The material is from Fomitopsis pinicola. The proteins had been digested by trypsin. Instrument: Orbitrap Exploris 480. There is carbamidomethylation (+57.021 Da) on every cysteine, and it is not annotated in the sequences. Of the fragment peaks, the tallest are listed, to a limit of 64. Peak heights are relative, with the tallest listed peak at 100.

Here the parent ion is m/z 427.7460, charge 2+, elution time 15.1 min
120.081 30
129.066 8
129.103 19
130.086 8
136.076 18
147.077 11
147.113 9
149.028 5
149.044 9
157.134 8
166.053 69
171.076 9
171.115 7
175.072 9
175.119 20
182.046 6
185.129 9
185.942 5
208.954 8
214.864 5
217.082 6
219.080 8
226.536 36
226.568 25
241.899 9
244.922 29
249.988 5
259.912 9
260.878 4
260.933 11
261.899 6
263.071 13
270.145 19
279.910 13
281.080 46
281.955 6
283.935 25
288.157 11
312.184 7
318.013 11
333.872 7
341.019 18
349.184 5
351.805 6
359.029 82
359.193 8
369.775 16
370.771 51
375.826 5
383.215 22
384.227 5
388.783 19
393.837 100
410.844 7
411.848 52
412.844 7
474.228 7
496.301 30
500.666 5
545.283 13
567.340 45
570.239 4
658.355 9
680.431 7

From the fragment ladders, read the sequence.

The neutral mass calculated from the precursor m/z 427.7460 and charge 2+ is 853.477 Da.

From the C-terminus, the y series, with water plus one proton (19.018) as its origin:
y1 175.119: +156.101 = R
y2 312.184: +137.065 = H
y3 383.215: +71.031 = A
y4 496.301: +113.086 = L/I
y5 567.340: +71.039 = A
y6 680.431: +113.091 = L/I
Whole peptide (MH+) minus the last y ion: 174.05 = a gap consistent with S + S

b series (read from the N-terminus; start 1.007, a proton):
b2 175.072: +174.065 = a gap consistent with S + S
b3 288.157: +113.085 = L/I
b4 359.193: +71.036 = A

Partial sequence: [174.065 Da]LALAHR. Each L may be isoleucine.

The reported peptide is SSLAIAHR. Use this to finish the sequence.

SS weighs 174.064, for the gap of 174.065.
Its calculated mass is 853.477 Da, and the precursor gives 853.477.

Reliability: confident, 99%
Peak identities: 175.119 y1, 312.184 y2, 383.215 y3, 496.301 y4, 567.340 y5, 680.431 y6, 384.227 y7^2, 175.072 b2, 288.157 b3, 359.193 b4, 270.145 b3-H2O, 147.077 a2